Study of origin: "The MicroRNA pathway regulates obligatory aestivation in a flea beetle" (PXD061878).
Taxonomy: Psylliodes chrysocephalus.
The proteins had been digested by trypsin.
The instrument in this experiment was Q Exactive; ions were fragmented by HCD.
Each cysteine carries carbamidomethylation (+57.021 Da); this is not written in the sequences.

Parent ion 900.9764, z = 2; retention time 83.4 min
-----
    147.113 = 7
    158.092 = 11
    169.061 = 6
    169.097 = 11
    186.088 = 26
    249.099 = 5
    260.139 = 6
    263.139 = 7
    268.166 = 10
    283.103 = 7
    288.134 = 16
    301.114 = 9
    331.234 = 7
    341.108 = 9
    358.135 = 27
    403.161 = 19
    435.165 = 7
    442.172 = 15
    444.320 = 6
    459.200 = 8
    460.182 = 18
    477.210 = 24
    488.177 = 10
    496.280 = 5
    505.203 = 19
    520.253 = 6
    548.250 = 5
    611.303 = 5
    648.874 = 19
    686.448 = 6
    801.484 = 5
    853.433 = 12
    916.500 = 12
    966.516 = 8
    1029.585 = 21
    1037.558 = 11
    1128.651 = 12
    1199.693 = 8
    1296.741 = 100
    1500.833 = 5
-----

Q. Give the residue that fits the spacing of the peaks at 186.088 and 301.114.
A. gap=115.026; residue=aspartate (D); residue mass=115.027

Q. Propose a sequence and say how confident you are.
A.
- NADGFPAVIDDLEIALK (very strong, 99%)

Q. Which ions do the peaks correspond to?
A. 147.113 (y1), 158.092 (a2), 169.061 (b2-NH3), 169.097 (internal PA), 186.088 (b2), 268.166 (internal PAV), 283.103 (b3-H2O), 301.114 (b3), 331.234 (y3), 341.108 (b4-NH3), 358.135 (b4), 444.320 (y4), 477.210 (a5), 488.177 (b5-NH3), 496.280 (internal PAVID), 505.203 (b5), 611.303 (internal PAVIDD), 648.874 (y12(2+)), 686.448 (y6), 916.500 (y8), 1029.585 (y9), 1128.651 (y10), 1199.693 (y11), 1296.741 (y12), 1500.833 (y14)

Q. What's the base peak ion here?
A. Ion: y12. m/z: 1296.741. Corresponds to the last 12 residues (PAVIDDLEIALK), charge 1+.

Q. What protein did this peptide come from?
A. Vacuolar protein sorting-associated protein (PSYICH_LOCUS2073, A0A9P0CGT8), residues 1249 to 1265.

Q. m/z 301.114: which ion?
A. Identity of m/z 301.114: b3 - the first 3 residues (NAD), charge 1+.

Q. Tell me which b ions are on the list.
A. b2, b3, b4 and b5.